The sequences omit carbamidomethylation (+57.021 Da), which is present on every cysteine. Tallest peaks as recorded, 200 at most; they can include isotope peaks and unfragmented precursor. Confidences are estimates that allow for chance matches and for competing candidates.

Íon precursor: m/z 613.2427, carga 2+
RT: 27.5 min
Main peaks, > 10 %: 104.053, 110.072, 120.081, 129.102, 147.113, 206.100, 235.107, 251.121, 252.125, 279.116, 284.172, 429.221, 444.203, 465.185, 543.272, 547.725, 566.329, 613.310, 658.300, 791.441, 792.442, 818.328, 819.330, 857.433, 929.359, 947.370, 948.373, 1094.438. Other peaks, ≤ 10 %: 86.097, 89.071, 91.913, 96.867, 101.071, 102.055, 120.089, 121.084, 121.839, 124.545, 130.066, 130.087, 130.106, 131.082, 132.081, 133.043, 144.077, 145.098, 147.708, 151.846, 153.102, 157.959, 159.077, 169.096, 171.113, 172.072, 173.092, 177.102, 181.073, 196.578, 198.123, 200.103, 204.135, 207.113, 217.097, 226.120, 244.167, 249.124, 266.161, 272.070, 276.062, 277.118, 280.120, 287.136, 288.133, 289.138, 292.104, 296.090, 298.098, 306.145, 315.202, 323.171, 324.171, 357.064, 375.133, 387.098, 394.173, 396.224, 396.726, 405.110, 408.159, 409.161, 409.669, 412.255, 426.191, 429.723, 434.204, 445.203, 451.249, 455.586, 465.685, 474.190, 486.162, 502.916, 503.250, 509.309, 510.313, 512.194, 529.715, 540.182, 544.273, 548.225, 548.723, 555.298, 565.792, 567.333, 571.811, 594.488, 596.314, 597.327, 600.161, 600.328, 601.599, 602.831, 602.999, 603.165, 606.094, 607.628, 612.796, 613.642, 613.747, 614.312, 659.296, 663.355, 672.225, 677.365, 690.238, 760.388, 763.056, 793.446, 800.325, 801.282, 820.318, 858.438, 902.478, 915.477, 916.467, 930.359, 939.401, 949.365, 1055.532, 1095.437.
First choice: MFECDVCHK
Certainty: very strong
Modifications: only the fixed ones
Calculated monoisotopic mass: 1224.4726 Da
Error: -1.4 ppm
Share of listed intensity explained: 57%
Protein's organism: Homo sapiens
Observed mass: 1224.471 Da
Order not fixed by the main ion series: none
Peak annotations: y1 147.11, y2 284.17, y3 444.20, y4 543.27, y5 658.30, y6 818.33, y6++ 409.67, y7 947.37, y7++ 474.19, y8 1094.44, y8++ 547.73, b2 279.12, b3 408.16, y1-H2O 129.10, y1-NH3 130.09, y2-H2O 266.16, y3-H2O 426.19, y6-H2O 800.33, y7-H2O 929.36, y7-H2O++ 465.19, a2 251.12, int(FE-CO) 249.12, int(FE) 277.12, int(CH) 298.10, int(CDV) 375.13, int(ECD-H2O) 387.10, int(ECD) 405.11, int(DVCH) 512.19, imm E 102.06, imm M 104.05, imm H 110.07, imm F 120.08, imm C(cam) 133.04, imm F isotope 121.08, y1-H2O isotope 130.11, a2 isotope 252.13, b2 isotope 280.12, b3 isotope 409.16, y3 isotope 445.20, y7-H2O++ isotope 465.69, y4 isotope 544.27, y8++ isotope 548.23, y8++ 2nd isotope 548.72, y6 isotope 819.33, y7-H2O isotope 930.36, y7 isotope 948.37, y8 isotope 1095.44

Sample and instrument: The biological source of the sample is Homo sapiens. Sample details: strain: U2OS; treatment: hydroxyurea; time: 24 h; extract: His10-SUMO-2 conjugate purification (denaturing). Digestion was done with trypsin. The technique used to fragment the peptides was HCD.